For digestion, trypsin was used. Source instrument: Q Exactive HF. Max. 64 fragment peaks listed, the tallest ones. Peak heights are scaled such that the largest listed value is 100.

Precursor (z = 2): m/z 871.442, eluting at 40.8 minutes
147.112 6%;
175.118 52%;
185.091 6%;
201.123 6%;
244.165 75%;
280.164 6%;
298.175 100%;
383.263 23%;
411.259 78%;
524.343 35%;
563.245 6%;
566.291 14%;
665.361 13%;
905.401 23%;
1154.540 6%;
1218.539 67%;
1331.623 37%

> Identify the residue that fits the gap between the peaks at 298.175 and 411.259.
The gap comes to 113.084. The residue that fits is leucine or isoleucine (L/I), residue mass 113.084.

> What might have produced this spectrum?
SPLLLGQQAAEAGM(ox)DPK
Probability correct: 99%

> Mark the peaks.
298.175 is b3 | 411.259 is b4 | 244.165 is y2 | 1218.539 is y12 | 1331.623 is y13 | 524.343 is b5 | 383.263 is a4 | 905.401 is y9 | 280.164 is b3-H2O | 185.091 is b2 | 1154.540 is y12-CH4SO | 147.112 is y1 | 563.245 is y5

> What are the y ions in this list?
y1, y2, y5, y9, y12 and y13.

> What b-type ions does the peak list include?
b2, b3, b4 and b5.